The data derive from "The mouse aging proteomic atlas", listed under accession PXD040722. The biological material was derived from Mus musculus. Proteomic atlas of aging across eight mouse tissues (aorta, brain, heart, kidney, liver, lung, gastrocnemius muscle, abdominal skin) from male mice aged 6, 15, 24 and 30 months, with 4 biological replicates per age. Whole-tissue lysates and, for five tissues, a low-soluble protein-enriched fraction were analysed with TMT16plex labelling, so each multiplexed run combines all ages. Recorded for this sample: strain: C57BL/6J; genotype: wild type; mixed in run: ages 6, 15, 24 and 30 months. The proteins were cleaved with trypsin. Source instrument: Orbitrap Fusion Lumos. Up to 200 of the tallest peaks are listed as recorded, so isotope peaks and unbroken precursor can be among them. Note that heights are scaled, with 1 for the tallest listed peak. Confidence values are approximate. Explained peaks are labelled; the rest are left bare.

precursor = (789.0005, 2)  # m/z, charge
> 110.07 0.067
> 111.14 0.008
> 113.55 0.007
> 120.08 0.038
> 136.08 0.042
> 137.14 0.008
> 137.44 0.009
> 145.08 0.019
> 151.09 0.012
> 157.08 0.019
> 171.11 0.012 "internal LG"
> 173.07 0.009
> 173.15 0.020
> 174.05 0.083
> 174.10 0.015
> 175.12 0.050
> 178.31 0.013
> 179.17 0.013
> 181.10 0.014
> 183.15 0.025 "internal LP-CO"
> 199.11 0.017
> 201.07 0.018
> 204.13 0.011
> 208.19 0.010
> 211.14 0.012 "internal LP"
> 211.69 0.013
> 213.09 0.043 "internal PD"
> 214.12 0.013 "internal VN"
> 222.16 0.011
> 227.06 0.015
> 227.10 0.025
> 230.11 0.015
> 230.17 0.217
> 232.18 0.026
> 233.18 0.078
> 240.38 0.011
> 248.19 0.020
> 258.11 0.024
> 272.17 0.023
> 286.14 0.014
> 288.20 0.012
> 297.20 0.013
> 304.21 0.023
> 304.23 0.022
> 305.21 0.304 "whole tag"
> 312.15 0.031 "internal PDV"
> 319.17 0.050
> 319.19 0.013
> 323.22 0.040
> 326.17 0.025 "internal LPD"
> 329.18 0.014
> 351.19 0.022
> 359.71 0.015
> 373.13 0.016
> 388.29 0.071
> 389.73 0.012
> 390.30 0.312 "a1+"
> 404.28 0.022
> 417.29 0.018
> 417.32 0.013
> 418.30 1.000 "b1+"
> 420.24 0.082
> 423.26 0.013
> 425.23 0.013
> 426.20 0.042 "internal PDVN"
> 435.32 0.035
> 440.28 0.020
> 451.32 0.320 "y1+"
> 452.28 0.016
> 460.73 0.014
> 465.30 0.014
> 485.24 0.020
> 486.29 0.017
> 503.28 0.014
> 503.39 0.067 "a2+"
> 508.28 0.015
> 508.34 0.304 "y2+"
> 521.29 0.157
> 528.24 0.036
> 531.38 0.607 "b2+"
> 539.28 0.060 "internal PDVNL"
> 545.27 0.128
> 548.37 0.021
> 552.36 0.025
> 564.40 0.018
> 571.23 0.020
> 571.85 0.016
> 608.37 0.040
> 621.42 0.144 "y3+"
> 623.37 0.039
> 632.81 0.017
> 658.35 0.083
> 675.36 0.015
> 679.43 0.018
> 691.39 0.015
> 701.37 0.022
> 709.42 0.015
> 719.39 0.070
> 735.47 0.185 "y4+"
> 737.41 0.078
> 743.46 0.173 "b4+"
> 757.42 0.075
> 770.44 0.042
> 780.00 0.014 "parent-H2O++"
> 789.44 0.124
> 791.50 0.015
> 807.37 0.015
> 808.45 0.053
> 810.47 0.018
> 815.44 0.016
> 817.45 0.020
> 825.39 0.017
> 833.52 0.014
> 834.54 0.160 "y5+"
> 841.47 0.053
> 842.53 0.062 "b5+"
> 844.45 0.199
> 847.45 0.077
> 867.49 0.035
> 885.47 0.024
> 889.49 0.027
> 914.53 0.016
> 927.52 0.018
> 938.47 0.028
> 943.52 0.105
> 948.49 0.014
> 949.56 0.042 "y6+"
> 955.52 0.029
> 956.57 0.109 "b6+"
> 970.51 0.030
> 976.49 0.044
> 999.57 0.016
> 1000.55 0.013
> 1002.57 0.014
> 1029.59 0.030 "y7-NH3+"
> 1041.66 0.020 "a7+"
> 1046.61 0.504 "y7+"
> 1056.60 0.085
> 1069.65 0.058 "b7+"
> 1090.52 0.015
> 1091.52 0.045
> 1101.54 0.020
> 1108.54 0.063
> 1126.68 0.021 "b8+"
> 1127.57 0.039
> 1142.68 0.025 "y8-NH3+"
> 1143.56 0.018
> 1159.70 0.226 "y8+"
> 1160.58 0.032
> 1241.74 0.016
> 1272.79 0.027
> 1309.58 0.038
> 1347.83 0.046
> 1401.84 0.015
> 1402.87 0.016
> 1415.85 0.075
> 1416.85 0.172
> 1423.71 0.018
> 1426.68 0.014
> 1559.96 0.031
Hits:
1. (+304.21)-ILPDVNLGK(+304.21)	99%
Mods: a TMTpro tag on the N-terminus and a TMTpro tag on K9; Elemental formula: C60[13C]14H127N13[15N]4O19; Calculated mass: 1575.9845 Da; Precursor error: +1.2 ppm; Matched intensity: 53%; Bond coverage: 8 of 8; Organism: Mus musculus; Measured neutral mass: 1575.986 Da; Order not fixed by the main ion series: none